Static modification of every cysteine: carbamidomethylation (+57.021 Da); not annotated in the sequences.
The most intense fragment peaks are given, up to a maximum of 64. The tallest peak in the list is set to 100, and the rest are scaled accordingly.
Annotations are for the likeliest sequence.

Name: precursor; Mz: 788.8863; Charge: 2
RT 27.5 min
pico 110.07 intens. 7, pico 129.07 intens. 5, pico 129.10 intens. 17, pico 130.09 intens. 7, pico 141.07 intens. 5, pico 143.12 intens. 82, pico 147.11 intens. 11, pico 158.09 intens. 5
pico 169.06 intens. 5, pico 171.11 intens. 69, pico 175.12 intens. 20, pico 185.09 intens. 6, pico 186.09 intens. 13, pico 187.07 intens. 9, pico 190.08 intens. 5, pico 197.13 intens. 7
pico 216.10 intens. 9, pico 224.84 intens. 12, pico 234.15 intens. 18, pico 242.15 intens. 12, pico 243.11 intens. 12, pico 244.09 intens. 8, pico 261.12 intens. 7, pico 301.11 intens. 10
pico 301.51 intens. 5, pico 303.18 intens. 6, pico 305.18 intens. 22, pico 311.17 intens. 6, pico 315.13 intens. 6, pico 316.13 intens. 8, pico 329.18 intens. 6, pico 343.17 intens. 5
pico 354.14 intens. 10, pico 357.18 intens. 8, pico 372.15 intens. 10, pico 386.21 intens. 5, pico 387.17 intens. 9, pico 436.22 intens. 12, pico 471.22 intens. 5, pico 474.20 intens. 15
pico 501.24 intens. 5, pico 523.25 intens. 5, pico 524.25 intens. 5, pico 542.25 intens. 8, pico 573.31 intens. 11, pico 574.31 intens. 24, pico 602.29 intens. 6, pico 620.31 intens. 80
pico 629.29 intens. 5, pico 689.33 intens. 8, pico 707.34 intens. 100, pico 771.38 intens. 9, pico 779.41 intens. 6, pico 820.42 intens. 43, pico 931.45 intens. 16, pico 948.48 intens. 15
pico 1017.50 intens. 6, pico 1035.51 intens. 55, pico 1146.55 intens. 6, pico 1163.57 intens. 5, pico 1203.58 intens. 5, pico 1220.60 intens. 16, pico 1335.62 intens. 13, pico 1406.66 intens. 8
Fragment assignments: 147.11 (y1 +K), 234.15 (y2 +S), 305.18 (y3 +A), 436.22 (y4 +M), 523.25 (y5 +S), 620.31 (y6 +P), 707.34 (y7 +S), 820.42 (y8 +I), 948.48 (y9 +Q), 1035.51 (y10 +S), 1163.57 (y11 +Q), 1220.60 (y12 +G), 1335.62 (y13 +D), 1406.66 (y14 +A), 171.11 (b2 +AV), 242.15 (b3 +A), 357.18 (b4 +D), 542.25 (b6 +GQ), 629.29 (b7 +S), 129.10 (y1-H2O), 130.09 (y1-NH3), 602.29 (y6-H2O), 689.33 (y7-H2O), 931.45 (y9-NH3), 1017.50 (y10-H2O), 1146.55 (y11-NH3), 1203.58 (y12-NH3), 524.25 (b6-H2O), 143.12 (a2), 329.18 (a4), 158.09 (internal-GQ-CO), 185.09 (internal-SP), 186.09 (internal-GQ), 187.07 (internal-AD), 216.10 (internal-QS), 244.09 (internal-ADG), 301.11 (internal-DGQ), 316.13 (internal-PSM), 372.15 (internal-ADGQ), 387.17 (internal-PSMA)
Best candidate: AVADGQSQISPSMASK - 99%
Modified residues: none
Calculated monoisotopic mass: 1575.7563 Da
Intensity explained: 79%
Protein: Response regulator transcription factor (OGH68_13655, A0ABY6I9J6)
Residues: 153-168
Taxon: Streptomyces peucetius
Measured neutral mass: 1575.758 Da
Order not shown by the fragments: A1-V2

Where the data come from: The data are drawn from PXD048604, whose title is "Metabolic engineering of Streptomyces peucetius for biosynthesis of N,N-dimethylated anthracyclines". This sample is of Streptomyces peucetius subsp. caesius origin. Protease: trypsin. Spectra were acquired by HCD fragmentation; the instrument was Q Exactive HF.